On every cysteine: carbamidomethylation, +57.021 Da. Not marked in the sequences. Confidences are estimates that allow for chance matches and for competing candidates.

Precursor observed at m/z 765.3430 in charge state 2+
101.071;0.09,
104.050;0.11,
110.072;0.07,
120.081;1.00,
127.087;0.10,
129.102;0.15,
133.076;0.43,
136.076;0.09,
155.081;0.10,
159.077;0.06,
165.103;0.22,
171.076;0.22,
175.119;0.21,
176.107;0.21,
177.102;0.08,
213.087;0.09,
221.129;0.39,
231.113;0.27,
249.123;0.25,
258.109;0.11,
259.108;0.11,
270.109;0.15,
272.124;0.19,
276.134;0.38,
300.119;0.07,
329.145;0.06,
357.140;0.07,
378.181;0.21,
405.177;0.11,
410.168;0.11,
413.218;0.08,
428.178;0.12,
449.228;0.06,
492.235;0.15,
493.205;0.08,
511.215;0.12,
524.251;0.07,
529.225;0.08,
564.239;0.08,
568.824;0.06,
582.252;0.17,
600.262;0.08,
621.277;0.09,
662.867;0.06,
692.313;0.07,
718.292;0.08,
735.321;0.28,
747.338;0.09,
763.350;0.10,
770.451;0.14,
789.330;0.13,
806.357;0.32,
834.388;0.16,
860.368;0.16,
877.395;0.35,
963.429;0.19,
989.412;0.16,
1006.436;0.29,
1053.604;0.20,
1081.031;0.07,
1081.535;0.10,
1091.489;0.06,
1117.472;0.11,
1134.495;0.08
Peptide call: FTFQEAANECR(+0.98)R
Posterior probability: 0.55
Other contenders: FTFQEAANECRR(+0.98), probability 0.35
Localization is not certain.
Source protein: Aggrecan core protein (Acan, Q61282)
Peak labels (top candidate): 101.071: immonium Q; 120.081: immonium F; 175.119: y1; 221.129: a2; 231.113: b2-H2O; 249.123: b2; 258.109: int. QE; 272.124: int. EAA; 276.134: int. FQ; 329.145: int. QEA; 378.181: b3-H2O; 405.177: int. FQE; 492.235: y3; 524.251: b4; 621.277: y4; 718.292: y5-NH3; 735.321: y5; 789.330: y6-NH3; 806.357: y6; 860.368: y7-NH3; 877.395: y7; 989.412: y8-NH3; 1006.436: y8; 1117.472: y9-NH3; 1134.495: y9

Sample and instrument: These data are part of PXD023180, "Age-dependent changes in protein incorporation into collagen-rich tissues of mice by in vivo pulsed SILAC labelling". This sample is of Mus musculus origin. Sample details: treatment: pulsed SILAC heavy lysine diet. The proteins had been digested by trypsin. Fragmentation method: HCD.